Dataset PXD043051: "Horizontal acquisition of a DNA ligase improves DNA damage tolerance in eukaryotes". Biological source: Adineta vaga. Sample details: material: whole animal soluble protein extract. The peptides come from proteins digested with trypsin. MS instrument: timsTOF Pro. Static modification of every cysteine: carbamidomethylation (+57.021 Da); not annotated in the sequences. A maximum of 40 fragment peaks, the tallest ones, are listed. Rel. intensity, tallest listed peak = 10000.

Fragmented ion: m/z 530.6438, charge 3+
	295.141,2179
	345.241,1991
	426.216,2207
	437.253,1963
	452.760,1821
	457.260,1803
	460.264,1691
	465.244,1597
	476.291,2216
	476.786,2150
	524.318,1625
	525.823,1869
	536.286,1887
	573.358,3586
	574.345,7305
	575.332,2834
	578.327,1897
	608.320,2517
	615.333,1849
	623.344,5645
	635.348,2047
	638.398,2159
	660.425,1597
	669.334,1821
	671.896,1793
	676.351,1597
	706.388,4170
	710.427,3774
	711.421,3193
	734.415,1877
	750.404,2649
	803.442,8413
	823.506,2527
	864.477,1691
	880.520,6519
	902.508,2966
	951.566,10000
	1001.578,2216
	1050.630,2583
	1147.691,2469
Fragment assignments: b4-NH3 426.22 | internal HLDV 465.24 | y9++ 476.29 | y10++ 525.82 | y5 573.36 | y11++ 574.35 | internal PVAGLH 575.33 | b12++ 623.34 | y12++ 638.40 | y6 710.43 | b8-NH3 750.40 | y7 823.51 | b9 880.52 | y9 951.57 | y10 1050.63 | y11 1147.69
Call: WAGKPVAGLHLDVVK, very strong, 99%
Chemical formula: C75H120N20O18
Monoisotopic mass: 1588.9089 Da
Backbone bonds with an ion: 8 of 14
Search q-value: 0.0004
Precursor neutral mass: 1588.910 Da
Residues whose order the peaks leave open: W1-G3, A7-G8, L11-D12, V13-K15